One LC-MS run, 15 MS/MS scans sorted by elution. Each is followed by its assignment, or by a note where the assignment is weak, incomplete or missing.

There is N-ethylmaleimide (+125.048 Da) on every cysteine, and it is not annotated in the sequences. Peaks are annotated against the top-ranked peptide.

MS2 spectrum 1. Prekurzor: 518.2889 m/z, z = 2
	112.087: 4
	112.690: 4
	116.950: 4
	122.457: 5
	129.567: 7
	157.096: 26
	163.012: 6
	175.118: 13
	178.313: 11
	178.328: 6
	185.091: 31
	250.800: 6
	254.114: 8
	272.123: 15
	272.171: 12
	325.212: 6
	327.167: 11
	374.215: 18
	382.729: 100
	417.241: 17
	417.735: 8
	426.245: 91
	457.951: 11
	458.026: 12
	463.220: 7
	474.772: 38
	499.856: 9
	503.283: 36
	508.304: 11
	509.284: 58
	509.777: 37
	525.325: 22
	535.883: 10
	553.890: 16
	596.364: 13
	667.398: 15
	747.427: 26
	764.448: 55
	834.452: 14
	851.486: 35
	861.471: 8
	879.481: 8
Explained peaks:
ion	m/z
y7++	382.729
y8++	426.245
precursor-H2O++	509.284
y7	764.448
y9++	474.772
precursor-NH3++	509.777
y8	851.486
b2	185.091
a2	157.096
y7-NH3	747.427
y4	525.325
y7-NH3++	374.215
y8-H2O++	417.241
y6	667.398
b3	272.123
y8-NH3	834.452
y1	175.118
y5	596.364
y2	272.171
internal SPAA	327.167
y4-NH3	508.304
b3-H2O	254.114
y8-NH3++	417.735
b9	861.471
imm. R-NH3	112.087
Likeliest peptide: SPSPAAPRPR (confident, 99%)
Modified residues: none | Chemical formula: C44H74N16O13

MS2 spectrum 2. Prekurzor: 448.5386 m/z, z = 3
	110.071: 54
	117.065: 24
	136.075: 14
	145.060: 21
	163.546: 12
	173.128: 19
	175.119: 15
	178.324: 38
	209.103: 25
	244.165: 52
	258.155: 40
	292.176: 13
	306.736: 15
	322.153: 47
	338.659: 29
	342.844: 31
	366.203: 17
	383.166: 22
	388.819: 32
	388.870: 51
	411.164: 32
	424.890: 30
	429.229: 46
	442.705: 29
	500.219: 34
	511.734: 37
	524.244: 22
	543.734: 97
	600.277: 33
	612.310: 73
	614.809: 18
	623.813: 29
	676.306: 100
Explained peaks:
ion	m/z
y6	676.306
y10++	543.734
y6-CH4SO	612.310
imm. H	110.071
y2	322.153
y2-CH4SO	258.155
b11++	511.734
y9++	500.219
y11++	600.277
internal SDAH	411.164
y8++	442.705
y6++	338.659
internal AH	209.103
a2	117.065
b2	145.060
y1	175.119
Likeliest peptide: GSLSDAHPAADM(ox)R (confident, 99%)
Modified residues: oxidation on M12 | Chemical formula: C53H86N18O21S

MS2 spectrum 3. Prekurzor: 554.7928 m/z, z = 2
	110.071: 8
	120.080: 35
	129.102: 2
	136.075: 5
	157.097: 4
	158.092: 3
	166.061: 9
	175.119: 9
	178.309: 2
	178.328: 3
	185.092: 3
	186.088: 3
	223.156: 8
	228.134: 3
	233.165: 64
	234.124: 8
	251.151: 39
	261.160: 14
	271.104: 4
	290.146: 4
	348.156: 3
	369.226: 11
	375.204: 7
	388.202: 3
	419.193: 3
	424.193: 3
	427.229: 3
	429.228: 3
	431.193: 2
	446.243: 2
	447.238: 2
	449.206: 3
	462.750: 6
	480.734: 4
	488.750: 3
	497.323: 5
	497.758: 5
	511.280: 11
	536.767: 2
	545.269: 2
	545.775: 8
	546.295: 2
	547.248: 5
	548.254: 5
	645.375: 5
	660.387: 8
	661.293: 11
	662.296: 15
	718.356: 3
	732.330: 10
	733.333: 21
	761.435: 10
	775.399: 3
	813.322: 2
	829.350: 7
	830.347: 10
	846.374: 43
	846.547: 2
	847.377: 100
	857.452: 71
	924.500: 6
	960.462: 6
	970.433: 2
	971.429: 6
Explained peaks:
ion	m/z
y8++	511.280
y3	369.226
y6	761.435
y1	175.119
y5	660.387
y7	924.500
y7++	462.750
y4	497.323
imm. Y	136.075
a2	157.097
b2	185.092
b3	348.156
y1-NH3	158.092
b4	449.206
b4-H2O	431.193
Likeliest peptide: SPYTYKPPR (probable, 90%)
Modified residues: none | Chemical formula: C52H77N13O14

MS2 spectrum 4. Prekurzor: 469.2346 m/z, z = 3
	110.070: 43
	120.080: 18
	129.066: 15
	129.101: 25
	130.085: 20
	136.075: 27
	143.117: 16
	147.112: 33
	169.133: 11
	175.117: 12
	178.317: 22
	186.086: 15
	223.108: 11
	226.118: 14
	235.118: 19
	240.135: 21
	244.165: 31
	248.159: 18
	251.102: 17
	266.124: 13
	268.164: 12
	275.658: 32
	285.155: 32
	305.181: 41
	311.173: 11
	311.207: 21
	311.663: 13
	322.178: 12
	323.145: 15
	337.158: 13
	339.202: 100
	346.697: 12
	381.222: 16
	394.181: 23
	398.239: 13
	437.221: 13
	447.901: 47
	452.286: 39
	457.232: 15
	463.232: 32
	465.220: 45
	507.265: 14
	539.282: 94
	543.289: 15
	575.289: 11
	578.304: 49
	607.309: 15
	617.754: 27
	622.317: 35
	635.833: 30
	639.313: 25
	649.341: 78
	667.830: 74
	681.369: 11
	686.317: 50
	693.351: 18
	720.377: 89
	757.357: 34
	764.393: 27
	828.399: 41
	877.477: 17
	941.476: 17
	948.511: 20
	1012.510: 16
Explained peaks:
ion	m/z
y5	539.282
b9	720.377
b8	649.341
y14++	667.830
y6	686.317
b7	578.304
precursor-CH4SO+++	447.901
b6	465.220
imm. H	110.070
y8	828.399
y3	305.181
y6-CH4SO	622.317
y7	757.357
y1	147.112
precursor-H2O+++	463.232
y14-CH4SO++	635.833
imm. Y	136.075
y8-CH4SO	764.393
y13++	639.313
y1-H2O	129.101
b5	394.181
y10-CH4SO	948.511
y1-NH3	130.085
y7-CH4SO	693.351
y2	248.159
y9	941.476
y9-CH4SO	877.477
y10	1012.510
b3	186.086
b2	129.066
internal GGAH	323.145
y11-CH4SO++	543.289
a6	437.221
internal GAH	266.124
y11++	575.289
Likeliest peptide: AGGAHAIAAM(ox)AYGTK (confident, 99%)
Modified residues: oxidation on M10 | Chemical formula: C60H96N18O19S

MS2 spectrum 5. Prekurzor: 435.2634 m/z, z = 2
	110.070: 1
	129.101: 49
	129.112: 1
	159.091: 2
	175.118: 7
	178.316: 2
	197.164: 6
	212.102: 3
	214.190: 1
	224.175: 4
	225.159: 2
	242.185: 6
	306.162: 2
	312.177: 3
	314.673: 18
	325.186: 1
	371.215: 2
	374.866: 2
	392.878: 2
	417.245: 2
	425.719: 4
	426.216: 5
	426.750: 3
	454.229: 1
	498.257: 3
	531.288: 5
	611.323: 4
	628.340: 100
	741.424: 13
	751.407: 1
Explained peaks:
ion	m/z
y5	628.340
y5++	314.673
y6	741.424
y1	175.118
b2	242.185
y4	531.288
b2-H2O	224.175
precursor-NH3++	426.750
internal PN	212.102
b2-NH3	225.159
y5-NH3++	306.162
y3	417.245
y6++	371.215
imm. R	129.112
internal PNLE	454.229
internal LPN	325.186
a2	214.190
Likeliest peptide: KLPNLER (confident, 99%)
Modified residues: none | Chemical formula: C38H68N12O11

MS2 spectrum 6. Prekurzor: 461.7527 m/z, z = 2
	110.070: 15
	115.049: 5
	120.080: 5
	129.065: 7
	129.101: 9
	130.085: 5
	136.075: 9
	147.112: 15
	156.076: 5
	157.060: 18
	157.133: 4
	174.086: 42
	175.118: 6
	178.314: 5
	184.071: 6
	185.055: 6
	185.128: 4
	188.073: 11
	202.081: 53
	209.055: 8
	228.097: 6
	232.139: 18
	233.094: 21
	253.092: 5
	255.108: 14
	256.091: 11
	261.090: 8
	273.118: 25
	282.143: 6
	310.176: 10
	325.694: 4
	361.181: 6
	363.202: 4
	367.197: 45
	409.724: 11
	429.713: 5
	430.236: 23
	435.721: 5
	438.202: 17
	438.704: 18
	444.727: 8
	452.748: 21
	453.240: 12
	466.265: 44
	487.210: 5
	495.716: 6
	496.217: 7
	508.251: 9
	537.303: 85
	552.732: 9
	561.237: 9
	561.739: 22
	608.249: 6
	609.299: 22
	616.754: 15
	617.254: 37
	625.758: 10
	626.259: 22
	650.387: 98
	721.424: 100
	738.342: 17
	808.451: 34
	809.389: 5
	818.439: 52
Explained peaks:
ion	m/z
y7	721.424
y6	650.387
y5	537.303
b2	202.081
y3	367.197
y4	466.265
a2	174.086
y8	808.451
b3	273.118
precursor-H2O++	452.748
y1	147.112
b3-H2O	255.108
precursor-NH3++	453.240
b3-NH3	256.091
y2	310.176
imm. Y	136.075
y1-H2O	129.101
b2-H2O	184.071
b2-NH3	185.055
y1-NH3	130.085
y6++	325.694
internal AL	185.128
internal AL-CO	157.133
Likeliest peptide: NSALAVGYK (confident, 99%)
Modified residues: none | Chemical formula: C41H67N11O13
Looks chimeric with: MEMDHETFEGR, 3+, precursor 461.19. Ions: y1 175.118, y2 232.139, b2 261.090, y3 361.181, y4 508.251, y5 609.299, y6 738.342

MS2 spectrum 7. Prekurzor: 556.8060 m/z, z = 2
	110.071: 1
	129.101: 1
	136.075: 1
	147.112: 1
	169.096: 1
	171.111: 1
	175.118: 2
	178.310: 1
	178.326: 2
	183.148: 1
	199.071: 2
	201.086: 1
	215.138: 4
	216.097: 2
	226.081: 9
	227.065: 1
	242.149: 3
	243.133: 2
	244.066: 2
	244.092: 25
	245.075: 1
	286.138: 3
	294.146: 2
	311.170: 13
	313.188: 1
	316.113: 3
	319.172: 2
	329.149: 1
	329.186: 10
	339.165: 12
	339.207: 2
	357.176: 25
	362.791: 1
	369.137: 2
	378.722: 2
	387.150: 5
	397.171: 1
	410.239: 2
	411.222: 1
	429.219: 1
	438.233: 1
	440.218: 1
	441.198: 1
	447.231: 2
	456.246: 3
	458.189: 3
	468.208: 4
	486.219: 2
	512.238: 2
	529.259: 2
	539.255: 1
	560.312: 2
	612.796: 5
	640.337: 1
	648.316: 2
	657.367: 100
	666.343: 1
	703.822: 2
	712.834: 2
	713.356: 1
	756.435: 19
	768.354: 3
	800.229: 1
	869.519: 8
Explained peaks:
ion	m/z
y6	657.367
b3	357.176
b2	244.092
y7	756.435
b3-H2O	339.165
y6++	329.186
b2-H2O	226.081
y8	869.519
b4	456.246
internal LQ	242.149
y5	560.312
y7++	378.722
y1	175.118
y4	447.231
y3	319.172
a2	216.097
y6-NH3	640.337
b4-H2O	438.233
b2-NH3	227.065
y4-H2O	429.219
Likeliest peptide: ENIVPLQSGR (confident, 99%)
Modified residues: none | Chemical formula: C47H81N15O16

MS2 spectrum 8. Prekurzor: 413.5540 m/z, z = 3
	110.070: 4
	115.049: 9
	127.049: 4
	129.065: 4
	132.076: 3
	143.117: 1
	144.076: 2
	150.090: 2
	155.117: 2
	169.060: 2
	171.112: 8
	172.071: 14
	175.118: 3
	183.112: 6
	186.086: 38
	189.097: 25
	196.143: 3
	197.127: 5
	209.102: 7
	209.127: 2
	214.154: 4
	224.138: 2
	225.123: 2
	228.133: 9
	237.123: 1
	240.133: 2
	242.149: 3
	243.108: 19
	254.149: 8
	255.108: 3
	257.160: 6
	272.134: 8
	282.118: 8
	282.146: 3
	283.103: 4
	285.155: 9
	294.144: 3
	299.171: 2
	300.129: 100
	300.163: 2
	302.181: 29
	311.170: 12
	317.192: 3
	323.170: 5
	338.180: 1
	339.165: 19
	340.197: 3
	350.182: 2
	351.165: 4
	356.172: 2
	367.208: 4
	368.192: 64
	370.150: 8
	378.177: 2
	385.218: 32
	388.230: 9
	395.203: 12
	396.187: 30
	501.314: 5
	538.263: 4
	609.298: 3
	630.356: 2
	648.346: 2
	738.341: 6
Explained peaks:
ion	m/z
y4	388.230
b7	738.341
y5	501.314
b5	538.263
imm. H	110.070
b6	609.298
y3	317.192
y1	175.118
y6	630.356
y3-NH3	300.163
Likeliest peptide: HESLAAELAAAR (probable, 90%)
Modified residues: none | Chemical formula: C52H87N17O18

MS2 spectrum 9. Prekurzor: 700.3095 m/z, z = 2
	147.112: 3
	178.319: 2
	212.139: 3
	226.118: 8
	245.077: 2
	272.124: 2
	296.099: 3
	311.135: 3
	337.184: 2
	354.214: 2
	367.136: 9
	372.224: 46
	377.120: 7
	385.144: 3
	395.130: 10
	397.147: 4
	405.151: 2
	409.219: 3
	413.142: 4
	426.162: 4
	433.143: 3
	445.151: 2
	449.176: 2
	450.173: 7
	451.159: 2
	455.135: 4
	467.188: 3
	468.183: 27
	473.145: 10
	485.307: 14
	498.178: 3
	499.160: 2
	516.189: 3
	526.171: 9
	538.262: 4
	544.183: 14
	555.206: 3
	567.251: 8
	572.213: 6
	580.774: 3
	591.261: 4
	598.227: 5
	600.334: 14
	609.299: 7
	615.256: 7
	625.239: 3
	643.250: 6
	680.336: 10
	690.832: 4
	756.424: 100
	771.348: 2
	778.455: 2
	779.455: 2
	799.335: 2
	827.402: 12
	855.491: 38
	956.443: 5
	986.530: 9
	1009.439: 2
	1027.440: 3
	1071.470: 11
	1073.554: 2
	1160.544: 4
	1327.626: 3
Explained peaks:
ion	m/z
y7	827.402
y9	1071.470
y6	680.336
y5	609.299
y8	956.443
y4	538.262
b4-H2O	426.162
y10-H2O++	591.261
b3-H2O	311.135
b5-H2O	555.206
y3	409.219
Likeliest peptide: EAQDEFAAESFR (probable, 90%)
Modified residues: none | Chemical formula: C60H86N16O23

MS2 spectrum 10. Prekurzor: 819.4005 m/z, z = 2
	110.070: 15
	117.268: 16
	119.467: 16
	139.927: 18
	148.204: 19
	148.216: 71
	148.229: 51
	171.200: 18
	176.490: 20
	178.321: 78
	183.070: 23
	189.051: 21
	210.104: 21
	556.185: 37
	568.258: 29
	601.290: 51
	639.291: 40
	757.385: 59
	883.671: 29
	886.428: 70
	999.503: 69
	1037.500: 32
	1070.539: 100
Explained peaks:
ion	m/z
y10	1070.539
y8	886.428
y9	999.503
y7	757.385
y5	601.290
b6	639.291
b10	1037.500
b5	568.258
imm. H	110.070
Likeliest peptide: GLMEHAIEGVPEAER (probable, 90%)
Modified residues: none | Chemical formula: C69H112N20O24S

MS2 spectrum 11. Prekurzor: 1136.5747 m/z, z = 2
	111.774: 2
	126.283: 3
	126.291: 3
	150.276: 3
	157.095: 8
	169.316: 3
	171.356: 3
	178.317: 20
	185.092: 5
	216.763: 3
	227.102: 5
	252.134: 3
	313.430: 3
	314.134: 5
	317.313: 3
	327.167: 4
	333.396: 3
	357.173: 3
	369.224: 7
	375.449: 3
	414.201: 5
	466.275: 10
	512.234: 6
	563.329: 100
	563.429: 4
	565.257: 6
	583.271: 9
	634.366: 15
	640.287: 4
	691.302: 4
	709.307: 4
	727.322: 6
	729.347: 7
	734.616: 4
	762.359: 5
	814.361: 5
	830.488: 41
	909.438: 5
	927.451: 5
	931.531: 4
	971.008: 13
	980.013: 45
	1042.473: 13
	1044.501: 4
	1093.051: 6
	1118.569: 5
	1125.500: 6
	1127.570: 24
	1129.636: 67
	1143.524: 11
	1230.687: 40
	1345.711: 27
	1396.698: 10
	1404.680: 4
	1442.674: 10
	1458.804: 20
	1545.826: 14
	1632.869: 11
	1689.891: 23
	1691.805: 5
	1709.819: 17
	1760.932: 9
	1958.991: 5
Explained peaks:
ion	m/z
y5	563.329
y11	1129.636
y20++	980.013
y8	830.488
y12	1230.687
y13	1345.711
precursor-H2O++	1127.570
y17	1689.891
y14	1458.804
b18	1709.819
y6	634.366
y15	1545.826
y20-H2O++	971.008
b11	1042.473
b12	1143.524
y16	1632.869
b15	1442.674
y4	466.275
b6	583.271
y18	1760.932
a2	157.095
y3	369.224
y22++	1093.051
b12-H2O	1125.500
b5	512.234
b8	727.322
b6-H2O	565.257
b3	314.134
internal PTAGS	414.201
b9	814.361
b18-H2O	1691.805
b10	927.451
y20	1958.991
b10-H2O	909.438
internal PE	227.102
b2	185.092
y9	931.531
b7	640.287
internal PTAG	327.167
b8-H2O	709.307
Likeliest peptide: SPEPTAGSSLDTPTTPVAPPPPR (confident, 99%)
Modified residues: none | Chemical formula: C99H158N26O35

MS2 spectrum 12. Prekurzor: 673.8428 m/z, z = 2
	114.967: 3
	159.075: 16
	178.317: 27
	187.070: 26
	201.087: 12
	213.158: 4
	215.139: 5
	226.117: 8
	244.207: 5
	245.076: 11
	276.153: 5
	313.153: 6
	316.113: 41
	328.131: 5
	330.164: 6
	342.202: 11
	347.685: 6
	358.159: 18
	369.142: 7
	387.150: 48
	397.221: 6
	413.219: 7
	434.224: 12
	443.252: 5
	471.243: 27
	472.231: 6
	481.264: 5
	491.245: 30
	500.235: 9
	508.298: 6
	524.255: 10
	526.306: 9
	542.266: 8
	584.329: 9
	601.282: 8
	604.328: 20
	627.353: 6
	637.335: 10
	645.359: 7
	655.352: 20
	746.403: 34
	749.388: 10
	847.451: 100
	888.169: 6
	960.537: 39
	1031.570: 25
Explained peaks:
ion	m/z
y9	847.451
b4	387.150
b3	316.113
y10	960.537
y8	746.403
y5	491.245
b2	187.070
y11	1031.570
y6	604.328
a2	159.075
y4	434.224
internal AE	201.087
b5	500.235
b6	601.282
b4-H2O	369.142
y3-NH3	330.164
y2	276.153
internal IT	215.139
Likeliest peptide: DAEAITAAIGSAEK (confident, 99%)
Modified residues: none | Chemical formula: C56H95N15O23

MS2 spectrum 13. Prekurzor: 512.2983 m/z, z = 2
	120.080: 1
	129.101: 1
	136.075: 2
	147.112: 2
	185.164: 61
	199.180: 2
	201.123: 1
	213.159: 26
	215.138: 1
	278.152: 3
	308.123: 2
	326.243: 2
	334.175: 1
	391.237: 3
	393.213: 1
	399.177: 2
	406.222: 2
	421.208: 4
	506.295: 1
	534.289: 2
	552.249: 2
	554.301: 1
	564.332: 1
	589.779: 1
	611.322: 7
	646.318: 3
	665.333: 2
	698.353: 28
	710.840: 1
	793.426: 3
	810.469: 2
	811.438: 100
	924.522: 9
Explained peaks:
ion	m/z
y7	811.438
a2	185.164
y6	698.353
b2	213.159
y8	924.522
y5	611.322
internal LSGY	421.208
y2	278.152
y3	391.237
y7-H2O	793.426
b3	326.243
internal SGY	308.123
y7++	406.222
y1	147.112
imm. Y	136.075
y1-H2O	129.101
internal GYL	334.175
internal LS	201.123
y4	554.301
Likeliest peptide: VILSGYLMK (confident, 99%)
Modified residues: none | Chemical formula: C48H82N10O12S

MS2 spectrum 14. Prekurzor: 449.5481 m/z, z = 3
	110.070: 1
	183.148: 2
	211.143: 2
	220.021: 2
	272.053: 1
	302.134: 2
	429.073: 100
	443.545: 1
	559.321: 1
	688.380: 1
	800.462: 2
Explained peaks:
ion	m/z
precursor-H2O+++	443.545
y5	688.380
imm. H	110.070
Likeliest peptide: QFDMHDVWLR (possible, 60%)

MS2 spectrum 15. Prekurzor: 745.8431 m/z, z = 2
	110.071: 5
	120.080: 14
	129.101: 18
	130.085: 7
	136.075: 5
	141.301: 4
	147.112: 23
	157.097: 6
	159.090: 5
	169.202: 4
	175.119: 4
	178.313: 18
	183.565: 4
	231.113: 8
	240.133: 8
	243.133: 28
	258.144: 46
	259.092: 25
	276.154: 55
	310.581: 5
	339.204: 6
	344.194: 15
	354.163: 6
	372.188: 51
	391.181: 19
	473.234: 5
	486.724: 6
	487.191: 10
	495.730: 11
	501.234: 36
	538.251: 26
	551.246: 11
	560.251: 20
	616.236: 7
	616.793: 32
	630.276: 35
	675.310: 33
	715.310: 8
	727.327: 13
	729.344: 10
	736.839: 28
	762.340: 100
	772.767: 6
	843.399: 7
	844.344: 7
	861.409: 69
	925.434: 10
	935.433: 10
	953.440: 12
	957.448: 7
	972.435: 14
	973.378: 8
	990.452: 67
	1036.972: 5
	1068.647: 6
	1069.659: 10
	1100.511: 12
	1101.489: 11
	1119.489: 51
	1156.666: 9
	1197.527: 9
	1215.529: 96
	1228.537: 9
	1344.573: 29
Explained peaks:
ion	m/z
y6	762.340
b10	1215.529
y7	861.409
y8	990.452
y2	276.154
b3	372.188
y9	1119.489
y2-H2O	258.144
b4	501.234
b5	630.276
y5	675.310
y10++	616.793
b11	1344.573
precursor-H2O++	736.839
internal LE	243.133
y4	538.251
internal EE	259.092
y1	147.112
y9++	560.251
y3	391.181
y1-H2O	129.101
a3	344.194
imm. F	120.080
y8-H2O	972.435
b8	953.440
b9	1100.511
y8++	495.730
y9-H2O++	551.246
y9-H2O	1101.489
b6	729.344
a8	925.434
b8-H2O	935.433
internal SHFD	487.191
b10-H2O	1197.527
a2	231.113
y1-NH3	130.085
y7-H2O	843.399
y8-H2O++	486.724
imm. H	110.071
Likeliest peptide: (pyro)-QFLEEVSHFDEK (confident, 99%)
Modified residues: cyclisation to pyroglutamate on the N-terminus | Chemical formula: C68H95N15O23

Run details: Species in the dataset: Yarrowia lipolytica and Rhodotorula toruloides. Digested with trypsin. Peptides were fragmented with HCD.